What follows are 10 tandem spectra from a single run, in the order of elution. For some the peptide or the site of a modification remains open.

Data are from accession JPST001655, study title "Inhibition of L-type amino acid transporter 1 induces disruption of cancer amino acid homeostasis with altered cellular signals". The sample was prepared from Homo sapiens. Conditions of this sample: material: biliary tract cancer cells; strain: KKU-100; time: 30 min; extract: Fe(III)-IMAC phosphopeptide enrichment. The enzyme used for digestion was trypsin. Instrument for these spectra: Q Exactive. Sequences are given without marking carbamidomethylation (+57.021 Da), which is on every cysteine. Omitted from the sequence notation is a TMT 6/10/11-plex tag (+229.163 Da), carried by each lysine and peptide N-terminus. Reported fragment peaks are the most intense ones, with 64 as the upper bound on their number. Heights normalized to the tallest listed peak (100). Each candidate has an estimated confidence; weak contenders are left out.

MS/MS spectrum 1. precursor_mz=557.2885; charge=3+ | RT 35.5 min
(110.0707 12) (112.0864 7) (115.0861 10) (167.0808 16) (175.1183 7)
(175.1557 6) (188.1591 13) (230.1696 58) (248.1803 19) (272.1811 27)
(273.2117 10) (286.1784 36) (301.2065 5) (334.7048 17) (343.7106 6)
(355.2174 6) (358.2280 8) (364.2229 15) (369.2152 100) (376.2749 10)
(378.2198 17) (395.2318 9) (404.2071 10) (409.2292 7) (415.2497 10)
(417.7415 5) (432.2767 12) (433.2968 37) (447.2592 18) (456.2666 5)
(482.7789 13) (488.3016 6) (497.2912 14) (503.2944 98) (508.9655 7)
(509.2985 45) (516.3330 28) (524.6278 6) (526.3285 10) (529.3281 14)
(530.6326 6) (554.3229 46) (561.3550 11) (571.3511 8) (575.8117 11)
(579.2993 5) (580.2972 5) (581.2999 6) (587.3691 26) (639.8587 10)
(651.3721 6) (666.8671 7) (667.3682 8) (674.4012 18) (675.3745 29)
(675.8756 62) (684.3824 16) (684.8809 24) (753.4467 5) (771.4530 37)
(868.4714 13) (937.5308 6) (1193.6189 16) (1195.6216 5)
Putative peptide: AGGRPS(+79.97)PSAM(+15.99)GK
Reliability: 95%
Competing matches: AGGRPSPS(+79.97)AM(+15.99)GK [5%]
Ion assignments (top candidate): 112.0864: R-NH3 immonium | 230.1696: whole tag | 273.2117: a1 | 286.1784: b4^2 | 301.2065: b1 | 334.7048: b5^2 | 358.2280: b2 | 369.2152: b6-H3PO4^2 | 376.2749: y1 | 409.2292: y6-H2O^2 | 415.2497: b3 | 417.7415: b7-H3PO4^2 | 433.2968: y2 | 516.3330: y3-CH4SO | 524.6278: precursor-H3PO4^3 | 554.3229: b4-NH3 | 571.3511: b4 | 587.3691: y4-CH4SO | 651.3721: y4 | 674.4012: y5-CH4SO | 771.4530: y6-CH4SO

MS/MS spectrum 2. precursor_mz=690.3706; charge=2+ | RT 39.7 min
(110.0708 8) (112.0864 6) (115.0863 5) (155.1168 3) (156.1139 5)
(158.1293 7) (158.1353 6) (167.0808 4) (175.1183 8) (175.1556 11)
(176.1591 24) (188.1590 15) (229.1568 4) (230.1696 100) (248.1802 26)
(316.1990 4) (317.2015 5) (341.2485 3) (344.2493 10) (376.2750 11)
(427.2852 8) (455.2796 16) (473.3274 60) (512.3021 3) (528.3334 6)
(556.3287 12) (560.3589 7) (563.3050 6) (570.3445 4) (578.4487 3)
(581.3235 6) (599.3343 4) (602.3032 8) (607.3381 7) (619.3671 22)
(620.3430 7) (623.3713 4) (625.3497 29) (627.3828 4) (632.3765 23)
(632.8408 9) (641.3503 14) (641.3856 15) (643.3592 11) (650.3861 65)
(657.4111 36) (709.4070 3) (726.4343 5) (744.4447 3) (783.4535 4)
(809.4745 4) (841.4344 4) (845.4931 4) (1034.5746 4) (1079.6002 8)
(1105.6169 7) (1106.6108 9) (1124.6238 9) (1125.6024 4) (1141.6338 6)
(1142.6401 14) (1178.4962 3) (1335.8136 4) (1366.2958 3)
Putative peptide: PQTS(+79.97)PSPK
Reliability: 98%
Ion assignments: 230.1696: whole tag | 376.2750: y1 | 427.2852: a2 | 455.2796: b2 | 473.3274: y2 | 528.3334: a3 | 556.3287: b3 | 560.3589: y3 | 625.3497: b4-H3PO4 | 641.3856: precursor-H3PO4^2 | 657.4111: y4 | 726.4343: y5-H3PO4

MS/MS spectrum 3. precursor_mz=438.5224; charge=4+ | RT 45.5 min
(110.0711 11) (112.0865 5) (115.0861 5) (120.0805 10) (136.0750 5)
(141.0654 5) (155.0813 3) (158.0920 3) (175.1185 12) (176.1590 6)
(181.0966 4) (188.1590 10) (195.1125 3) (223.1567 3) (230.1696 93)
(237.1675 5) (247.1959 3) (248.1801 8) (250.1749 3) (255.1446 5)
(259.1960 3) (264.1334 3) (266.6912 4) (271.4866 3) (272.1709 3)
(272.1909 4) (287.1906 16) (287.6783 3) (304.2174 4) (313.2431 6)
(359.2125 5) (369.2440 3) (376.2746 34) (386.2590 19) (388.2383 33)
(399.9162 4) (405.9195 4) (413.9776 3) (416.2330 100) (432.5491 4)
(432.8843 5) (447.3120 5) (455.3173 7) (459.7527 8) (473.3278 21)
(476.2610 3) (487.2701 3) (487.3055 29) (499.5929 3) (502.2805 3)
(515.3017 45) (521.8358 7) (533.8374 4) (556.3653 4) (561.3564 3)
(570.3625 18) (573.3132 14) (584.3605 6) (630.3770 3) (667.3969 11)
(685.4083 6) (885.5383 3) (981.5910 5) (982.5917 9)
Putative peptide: GEVPPKET(-18.01)PK
Reliability: 90%
Ion assignments: 181.0966: int(T(-18.01)P) | 195.1125: int(PP) | 230.1696: whole tag | 237.1675: y2^2 | 259.1960: a1 | 287.1906: b1 | 376.2746: y1 | 388.2383: a2 | 416.2330: b2 | 455.3173: y2-H2O | 473.3278: y2 | 487.3055: a3 | 515.3017: b3 | 521.8358: y5^2 | 533.8374: b6^2 | 556.3653: y3 | 561.3564: y6-H2O^2 | 570.3625: y6^2 | 584.3605: precursor^3 | 667.3969: y4-H2O | 685.4083: y4

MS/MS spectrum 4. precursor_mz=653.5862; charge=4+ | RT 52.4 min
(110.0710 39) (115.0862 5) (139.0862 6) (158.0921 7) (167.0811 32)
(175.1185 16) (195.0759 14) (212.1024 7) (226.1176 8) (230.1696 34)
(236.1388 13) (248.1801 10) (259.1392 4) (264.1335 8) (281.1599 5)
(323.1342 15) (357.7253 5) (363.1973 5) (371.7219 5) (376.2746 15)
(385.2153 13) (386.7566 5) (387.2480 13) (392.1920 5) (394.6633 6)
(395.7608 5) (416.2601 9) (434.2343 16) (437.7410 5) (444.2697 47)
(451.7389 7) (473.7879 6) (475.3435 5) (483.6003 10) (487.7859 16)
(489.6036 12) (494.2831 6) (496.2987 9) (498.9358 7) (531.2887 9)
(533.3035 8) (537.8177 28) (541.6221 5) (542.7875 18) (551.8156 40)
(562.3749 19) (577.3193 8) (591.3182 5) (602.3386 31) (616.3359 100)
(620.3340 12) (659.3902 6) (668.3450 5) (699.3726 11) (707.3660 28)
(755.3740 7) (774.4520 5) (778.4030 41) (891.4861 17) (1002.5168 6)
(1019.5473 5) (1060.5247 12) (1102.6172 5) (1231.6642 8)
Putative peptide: KANN(+0.98)S(+79.97)QEPSPQLASSVASTR
Reliability: 55%
Competing matches: KAN(+0.98)NS(+79.97)QEPSPQLASSVASTR [30%]
Ion assignments (top candidate): 158.0921: y1-NH3 | 175.1185: y1 | 230.1696: whole tag | 259.1392: y2-NH3 | 363.1973: y3 | 386.7566: b3^2 | 434.2343: y4 | 444.2697: b4^2 | 533.3035: y5 | 620.3340: y6 | 699.3726: b9-H3PO4^2 | 707.3660: y7 | 778.4030: y8 | 891.4861: y9 | 1002.5168: y10-NH3 | 1019.5473: y10

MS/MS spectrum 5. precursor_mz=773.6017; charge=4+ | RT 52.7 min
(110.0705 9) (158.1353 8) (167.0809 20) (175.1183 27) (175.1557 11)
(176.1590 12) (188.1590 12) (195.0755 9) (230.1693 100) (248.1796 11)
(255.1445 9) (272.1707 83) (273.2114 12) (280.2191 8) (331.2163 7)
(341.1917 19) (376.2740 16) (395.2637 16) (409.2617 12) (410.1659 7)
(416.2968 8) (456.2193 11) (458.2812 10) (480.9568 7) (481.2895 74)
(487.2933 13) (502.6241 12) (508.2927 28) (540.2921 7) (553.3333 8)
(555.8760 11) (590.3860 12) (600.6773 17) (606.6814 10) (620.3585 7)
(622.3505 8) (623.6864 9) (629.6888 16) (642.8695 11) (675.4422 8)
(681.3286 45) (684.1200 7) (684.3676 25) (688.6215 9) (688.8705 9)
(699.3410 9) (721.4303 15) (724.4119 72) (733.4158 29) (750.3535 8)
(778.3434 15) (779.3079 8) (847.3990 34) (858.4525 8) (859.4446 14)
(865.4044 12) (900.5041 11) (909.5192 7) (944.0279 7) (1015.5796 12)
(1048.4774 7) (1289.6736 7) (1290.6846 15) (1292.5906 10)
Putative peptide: KTEM(+15.99)DKS(+79.97)PFNS(+79.97)PSPQDS(+79.97)PR
Reliability: 55%
Competing matches: KTEM(+15.99)DKSPFNS(+79.97)PS(+79.97)PQDS(+79.97)PR [20%]; KTEM(+15.99)DKS(+79.97)PFNSPS(+79.97)PQDS(+79.97)PR [5%]
Ion assignments (top candidate): 175.1183: y1 | 230.1693: whole tag | 255.1445: y2-NH3 | 272.1707: y2 | 341.1917: y3-H3PO4 | 409.2617: b3^2 | 456.2193: y4-H3PO4 | 540.2921: b5^2 | 681.3286: y6-H3PO4 | 779.3079: y6 | 1015.5796: b5-CH4SO

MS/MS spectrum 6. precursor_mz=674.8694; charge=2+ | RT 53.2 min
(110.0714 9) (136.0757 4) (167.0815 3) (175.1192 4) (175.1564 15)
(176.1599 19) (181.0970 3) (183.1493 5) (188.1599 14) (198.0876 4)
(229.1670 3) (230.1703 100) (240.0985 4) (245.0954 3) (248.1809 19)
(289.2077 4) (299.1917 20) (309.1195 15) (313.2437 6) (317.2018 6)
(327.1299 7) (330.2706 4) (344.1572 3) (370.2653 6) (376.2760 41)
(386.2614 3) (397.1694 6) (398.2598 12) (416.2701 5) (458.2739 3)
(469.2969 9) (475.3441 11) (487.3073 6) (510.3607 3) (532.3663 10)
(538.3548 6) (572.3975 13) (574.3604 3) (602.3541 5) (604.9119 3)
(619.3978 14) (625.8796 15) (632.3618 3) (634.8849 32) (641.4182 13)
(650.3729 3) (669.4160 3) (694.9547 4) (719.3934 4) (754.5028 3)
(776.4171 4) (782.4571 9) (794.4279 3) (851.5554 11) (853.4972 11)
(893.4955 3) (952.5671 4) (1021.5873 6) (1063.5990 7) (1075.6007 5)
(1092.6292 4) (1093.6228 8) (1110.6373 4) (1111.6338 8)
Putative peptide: S(+79.97)VAYSGVK
Reliability: 99%
Ion assignments: 136.0757: Y immonium | 230.1703: whole tag | 376.2760: y1 | 397.1694: b1 | 398.2598: b2-H3PO4 | 469.2969: b3-H3PO4 | 475.3441: y2 | 532.3663: y3 | 619.3978: y4 | 625.8796: precursor-H3PO4^2 | 632.3618: b4-H3PO4 | 719.3934: b5-H3PO4 | 776.4171: b6-H3PO4 | 782.4571: y5 | 853.4972: y6 | 952.5671: y7

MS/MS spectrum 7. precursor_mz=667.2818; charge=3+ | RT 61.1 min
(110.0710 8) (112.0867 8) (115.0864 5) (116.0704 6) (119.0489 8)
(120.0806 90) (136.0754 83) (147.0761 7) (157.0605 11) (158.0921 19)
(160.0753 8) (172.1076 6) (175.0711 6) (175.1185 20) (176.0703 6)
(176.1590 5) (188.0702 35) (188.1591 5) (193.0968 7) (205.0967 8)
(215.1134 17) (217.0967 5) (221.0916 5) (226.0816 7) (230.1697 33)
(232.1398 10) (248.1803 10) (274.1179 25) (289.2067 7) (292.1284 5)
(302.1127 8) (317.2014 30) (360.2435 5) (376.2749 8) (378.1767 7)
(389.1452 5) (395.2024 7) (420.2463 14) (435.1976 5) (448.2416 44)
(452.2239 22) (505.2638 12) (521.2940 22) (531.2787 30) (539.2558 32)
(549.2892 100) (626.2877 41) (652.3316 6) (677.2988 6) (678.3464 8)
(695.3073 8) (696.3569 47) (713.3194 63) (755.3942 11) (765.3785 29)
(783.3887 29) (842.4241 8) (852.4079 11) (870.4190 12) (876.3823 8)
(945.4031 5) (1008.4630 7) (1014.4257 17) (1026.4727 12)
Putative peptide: SMTFSSSS(+79.97)YSSSGYGR
Reliability: 75%
Competing matches: SMTFSSS(+79.97)SYSSSGYGR [20%]
Ion assignments (top candidate): 112.0867: R-NH3 immonium | 120.0806: F immonium | 136.0754: Y immonium | 147.0761: int(SS-CO) | 157.0605: int(SS-H2O) | 158.0921: y1-NH3 | 175.0711: int(SS) | 175.1185: y1 | 193.0968: int(GY-CO) | 215.1134: y2-NH3 | 221.0916: int(GY) | 230.1697: whole tag | 232.1398: y2 | 289.2067: a1 | 317.2014: b1 | 378.1767: y3-NH3 | 395.2024: y3 | 420.2463: a2 | 435.1976: y4-NH3 | 448.2416: b2 | 452.2239: y4 | 521.2940: a3 | 531.2787: b3-H2O | 539.2558: y5 | 549.2892: b3 | 626.2877: y6 | 678.3464: b4-H2O | 695.3073: y7-H2O | 696.3569: b4 | 713.3194: y7 | 755.3942: a5 | 765.3785: b5-H2O | 783.3887: b5 | 842.4241: a6 | 852.4079: b6-H2O | 870.4190: b6 | 876.3823: y8 | 945.4031: y9-H3PO4 | 1026.4727: b8-H3PO4

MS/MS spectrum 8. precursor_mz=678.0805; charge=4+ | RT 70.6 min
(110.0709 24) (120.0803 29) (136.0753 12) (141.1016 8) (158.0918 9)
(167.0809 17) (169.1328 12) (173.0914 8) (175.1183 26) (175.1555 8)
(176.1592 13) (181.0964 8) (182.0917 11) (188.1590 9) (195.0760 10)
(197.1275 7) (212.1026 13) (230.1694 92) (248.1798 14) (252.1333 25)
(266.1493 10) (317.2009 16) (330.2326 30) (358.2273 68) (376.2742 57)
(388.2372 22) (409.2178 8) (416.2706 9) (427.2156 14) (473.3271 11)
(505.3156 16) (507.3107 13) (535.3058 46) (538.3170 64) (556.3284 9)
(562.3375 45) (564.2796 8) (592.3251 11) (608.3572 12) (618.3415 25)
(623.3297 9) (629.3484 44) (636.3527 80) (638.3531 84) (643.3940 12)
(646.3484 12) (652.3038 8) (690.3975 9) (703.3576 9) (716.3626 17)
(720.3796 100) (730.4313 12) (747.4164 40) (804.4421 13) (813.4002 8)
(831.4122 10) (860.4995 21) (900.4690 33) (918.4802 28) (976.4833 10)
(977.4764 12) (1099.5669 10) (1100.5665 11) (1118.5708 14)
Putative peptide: SAFTPATATGSS(+79.97)PS(+79.97)PVLGQGEK at M+1
Reliability: 25%
Competing matches: SAFTPAT(+79.97)ATGSS(+79.97)PSPVLGQGEK at M+1 [15%]; SAFTPAT(+79.97)ATGSSPS(+79.97)PVLGQGEK at M+1 [15%]; SAFTPATAT(+79.97)GSS(+79.97)PSPVLGQGEK at M+1 [10%]
Ion assignments (top candidate): 120.0803: F immonium | 230.1694: whole tag | 317.2009: b1 | 376.2742: y1 | 388.2372: b2 | 505.3156: y2 | 507.3107: a3 | 535.3058: b3 | 562.3375: y3 | 608.3572: a4 | 618.3415: b4-H2O | 636.3527: b4 | 690.3975: y4 | 747.4164: y5 | 804.4421: b6 | 860.4995: y6

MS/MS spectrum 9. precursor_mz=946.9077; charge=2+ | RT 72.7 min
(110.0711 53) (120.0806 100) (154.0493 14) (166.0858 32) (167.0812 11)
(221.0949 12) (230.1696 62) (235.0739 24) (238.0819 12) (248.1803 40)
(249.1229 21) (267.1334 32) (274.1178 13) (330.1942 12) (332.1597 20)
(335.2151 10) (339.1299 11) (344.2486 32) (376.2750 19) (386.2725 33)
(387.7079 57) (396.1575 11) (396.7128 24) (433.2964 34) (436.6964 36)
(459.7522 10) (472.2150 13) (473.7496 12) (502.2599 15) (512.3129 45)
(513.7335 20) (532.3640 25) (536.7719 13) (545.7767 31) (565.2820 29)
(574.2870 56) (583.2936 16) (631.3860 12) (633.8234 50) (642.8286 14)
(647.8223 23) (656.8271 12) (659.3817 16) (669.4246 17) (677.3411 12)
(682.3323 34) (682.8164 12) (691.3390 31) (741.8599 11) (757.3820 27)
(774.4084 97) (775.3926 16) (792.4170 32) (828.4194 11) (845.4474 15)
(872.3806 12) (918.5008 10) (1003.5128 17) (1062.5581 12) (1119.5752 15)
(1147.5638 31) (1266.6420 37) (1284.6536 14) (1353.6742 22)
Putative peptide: RGS(+79.97)FDATGSGFSM(+15.99)TF
Reliability: 99%
Ion assignments: 120.0806: F immonium | 166.0858: y1 | 230.1696: whole tag | 249.1229: y2-H2O | 267.1334: y2 | 386.2725: b1 | 396.1575: y3-H2O | 473.7496: b7-H3PO4^2 | 502.2599: b8-H3PO4^2 | 512.3129: b3-H3PO4 | 513.7335: b7-H2O^2 | 545.7767: b9-H3PO4^2 | 574.2870: b10-H3PO4^2 | 647.8223: b11-H3PO4^2 | 659.3817: b4-H3PO4 | 691.3390: b12-H3PO4^2 | 774.4084: b5-H3PO4 | 845.4474: b6-H3PO4 | 872.3806: b5 | 1003.5128: b8-H3PO4 | 1147.5638: b10-H3PO4

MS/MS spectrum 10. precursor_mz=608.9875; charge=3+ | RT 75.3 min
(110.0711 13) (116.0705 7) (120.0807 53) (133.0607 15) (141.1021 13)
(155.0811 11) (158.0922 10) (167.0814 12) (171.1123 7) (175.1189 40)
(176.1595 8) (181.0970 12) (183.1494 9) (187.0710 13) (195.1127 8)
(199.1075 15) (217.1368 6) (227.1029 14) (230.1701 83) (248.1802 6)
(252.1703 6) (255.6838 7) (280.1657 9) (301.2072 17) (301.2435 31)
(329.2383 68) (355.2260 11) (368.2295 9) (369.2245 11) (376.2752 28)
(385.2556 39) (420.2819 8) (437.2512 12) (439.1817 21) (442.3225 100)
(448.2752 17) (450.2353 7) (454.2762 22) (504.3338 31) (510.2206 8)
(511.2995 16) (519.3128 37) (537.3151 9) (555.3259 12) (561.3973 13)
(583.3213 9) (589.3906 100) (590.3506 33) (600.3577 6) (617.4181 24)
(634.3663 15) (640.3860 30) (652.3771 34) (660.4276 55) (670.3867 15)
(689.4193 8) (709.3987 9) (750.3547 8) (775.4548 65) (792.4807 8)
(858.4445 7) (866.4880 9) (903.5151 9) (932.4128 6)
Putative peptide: VLFADQATPTS(+79.97)PIR
Reliability: 90%
Ion assignments: 120.0807: F immonium | 158.0922: y1-NH3 | 171.1123: int(TP-CO) | 175.1189: y1 | 181.0970: int(TP-H2O) | 187.0710: int(AD) | 199.1075: int(TP) | 230.1701: whole tag | 301.2435: a1 | 329.2383: b1 | 368.2295: y3-NH3 | 385.2556: y3 | 442.3225: b2 | 454.2762: y4-H3PO4 | 555.3259: y5-H3PO4 | 561.3973: a3 | 589.3906: b3 | 652.3771: y6-H3PO4 | 660.4276: b4 | 750.3547: y6 | 775.4548: b5 | 903.5151: b6